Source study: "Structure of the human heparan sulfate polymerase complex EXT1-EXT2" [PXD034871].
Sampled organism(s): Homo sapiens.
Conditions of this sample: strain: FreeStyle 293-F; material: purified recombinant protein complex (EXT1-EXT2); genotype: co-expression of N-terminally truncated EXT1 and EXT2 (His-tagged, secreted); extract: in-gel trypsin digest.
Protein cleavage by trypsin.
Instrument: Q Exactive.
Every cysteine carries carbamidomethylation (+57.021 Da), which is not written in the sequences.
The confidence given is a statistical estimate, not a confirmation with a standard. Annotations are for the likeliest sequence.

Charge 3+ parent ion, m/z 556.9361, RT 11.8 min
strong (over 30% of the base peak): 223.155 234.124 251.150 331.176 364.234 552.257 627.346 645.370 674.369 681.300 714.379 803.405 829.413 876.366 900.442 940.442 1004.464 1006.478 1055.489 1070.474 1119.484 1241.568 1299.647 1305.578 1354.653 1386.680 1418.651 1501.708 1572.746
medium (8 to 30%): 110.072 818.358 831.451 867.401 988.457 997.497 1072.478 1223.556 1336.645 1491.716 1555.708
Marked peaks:
110.072,imm H
223.155,a(2)+
251.150,b(2)+
331.176,y(2)-H2O+
364.234,b(3)+
552.257,int(HLWD)
803.405,y(6)-CH4SO+
867.401,y(6)+
1004.464,y(7)+
1055.489,y(8)-CH4SO+
1119.484,y(8)+
1241.568,y(9)-CH4SO+
1305.578,y(9)+
1354.653,y(10)-CH4SO+
1418.651,y(10)+
1491.716,y(11)-CH4SO+
1555.708,y(11)+
Candidate: LHLWDHEM(ox)NKW(ox)K
Estimated confidence: 0.75